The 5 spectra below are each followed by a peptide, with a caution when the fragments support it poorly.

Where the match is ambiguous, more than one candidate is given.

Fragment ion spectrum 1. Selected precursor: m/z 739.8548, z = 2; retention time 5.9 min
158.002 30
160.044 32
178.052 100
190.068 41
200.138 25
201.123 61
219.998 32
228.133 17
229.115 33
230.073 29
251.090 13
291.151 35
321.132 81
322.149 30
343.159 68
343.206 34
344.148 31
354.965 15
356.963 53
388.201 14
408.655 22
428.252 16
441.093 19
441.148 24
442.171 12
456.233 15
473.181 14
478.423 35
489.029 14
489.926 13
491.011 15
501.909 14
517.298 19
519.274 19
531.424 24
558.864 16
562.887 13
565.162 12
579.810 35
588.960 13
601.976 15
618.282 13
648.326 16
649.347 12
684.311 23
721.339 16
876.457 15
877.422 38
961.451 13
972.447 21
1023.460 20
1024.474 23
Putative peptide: IDNLM[Oxidation]VEELDGSK [0.90]
Modified residues: oxidation on M5 | Precursor mass error: -1.3 ppm | Share of listed intensity explained: 15% | Residues the ladder does not order: I1-D2, M5-E8, L9-K13
Assignments:
ion	m/z
a2	201.123
b2	229.115
b3	343.159
y5	519.274
y9	1023.460

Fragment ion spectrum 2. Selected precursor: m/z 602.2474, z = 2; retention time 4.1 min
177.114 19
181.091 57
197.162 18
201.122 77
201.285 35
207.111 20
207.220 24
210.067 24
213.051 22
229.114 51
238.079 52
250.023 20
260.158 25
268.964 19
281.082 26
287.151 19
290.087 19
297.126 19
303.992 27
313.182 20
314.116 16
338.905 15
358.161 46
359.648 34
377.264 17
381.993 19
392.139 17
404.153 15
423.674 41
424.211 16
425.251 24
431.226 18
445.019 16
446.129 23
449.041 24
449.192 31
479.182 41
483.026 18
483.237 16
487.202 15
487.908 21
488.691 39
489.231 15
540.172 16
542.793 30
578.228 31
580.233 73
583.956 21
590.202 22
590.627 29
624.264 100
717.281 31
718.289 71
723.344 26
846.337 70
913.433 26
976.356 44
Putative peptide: DLEEHMC[Carbamidomethyl]NR [0.95]
Modified residues: carbamidomethylation on C7 | Precursor mass error: -0.5 ppm | Share of listed intensity explained: 34% | Residues the ladder does not order: D1-L2, C7-R9
Assignments:
ion	m/z
a2	201.122
b2	229.114
b3	358.161
y6 2+	423.674
y3	449.192
y7-H2O 2+	479.182
b4	487.202
y4	580.233
b5	624.264
y5	717.281
y6	846.337

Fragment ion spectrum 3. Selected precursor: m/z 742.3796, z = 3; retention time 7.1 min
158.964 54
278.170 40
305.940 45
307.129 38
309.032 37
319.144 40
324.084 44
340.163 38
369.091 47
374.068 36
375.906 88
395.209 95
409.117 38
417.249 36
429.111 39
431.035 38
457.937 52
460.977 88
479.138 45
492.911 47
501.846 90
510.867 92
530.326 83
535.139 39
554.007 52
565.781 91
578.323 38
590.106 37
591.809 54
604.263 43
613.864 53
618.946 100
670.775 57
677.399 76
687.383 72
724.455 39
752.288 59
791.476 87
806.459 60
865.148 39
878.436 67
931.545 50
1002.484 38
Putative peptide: no confident match

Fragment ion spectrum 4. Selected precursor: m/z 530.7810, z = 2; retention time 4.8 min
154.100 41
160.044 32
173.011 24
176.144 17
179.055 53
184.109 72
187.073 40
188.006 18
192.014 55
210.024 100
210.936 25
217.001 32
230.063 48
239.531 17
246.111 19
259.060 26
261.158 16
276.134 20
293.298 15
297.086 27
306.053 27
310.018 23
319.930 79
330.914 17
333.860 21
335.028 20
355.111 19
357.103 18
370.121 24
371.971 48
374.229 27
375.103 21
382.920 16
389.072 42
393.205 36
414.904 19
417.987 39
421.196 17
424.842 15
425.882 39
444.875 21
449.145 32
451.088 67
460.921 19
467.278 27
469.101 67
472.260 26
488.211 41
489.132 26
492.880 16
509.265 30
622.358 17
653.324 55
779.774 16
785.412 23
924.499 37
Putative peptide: M[Oxidation]KYLTFNK [0.60]
Assignments:
ion	m/z
y2	261.158
b2	276.134
y6 2+	393.205
b3-H2O	421.196
y4	509.265
y5	622.358
b5	653.324
y6	785.412

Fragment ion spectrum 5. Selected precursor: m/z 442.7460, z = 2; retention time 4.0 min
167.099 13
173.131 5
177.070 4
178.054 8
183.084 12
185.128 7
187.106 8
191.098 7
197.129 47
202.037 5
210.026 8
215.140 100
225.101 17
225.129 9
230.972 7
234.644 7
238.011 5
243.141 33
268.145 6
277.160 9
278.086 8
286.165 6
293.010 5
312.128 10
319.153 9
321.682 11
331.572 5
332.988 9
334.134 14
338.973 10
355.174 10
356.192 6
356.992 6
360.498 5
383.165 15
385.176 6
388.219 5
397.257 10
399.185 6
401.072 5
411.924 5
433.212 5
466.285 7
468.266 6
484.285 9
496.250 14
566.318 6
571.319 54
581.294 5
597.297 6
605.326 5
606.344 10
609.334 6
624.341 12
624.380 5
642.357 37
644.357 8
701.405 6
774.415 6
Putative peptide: ELASSHLK [0.60]
Assignments:
ion	m/z
a2	215.140
y5-H2O 2+	277.160
y5 2+	286.165
SSH internal	312.128
y6 2+	321.682
ASSH internal	383.165
y3	397.257
y4	484.285
y5	571.319
y6-H2O	624.341
y6	642.357

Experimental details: Organism: Plasmodium falciparum 3D7. The study asks which Plasmodium falciparum proteins bind the mRNA 5′-cap in vivo, to test whether eIF4E, eIF4A and eIF4G form an eIF4F complex. Native parasite protein extract was bound to m7GTP agarose beads, eluted with m7GTP and analysed by LC-MS/MS, with non-methylated GTP beads as the control. Proteins were proteolysed with trypsin. What were the spectra measured on? impact II.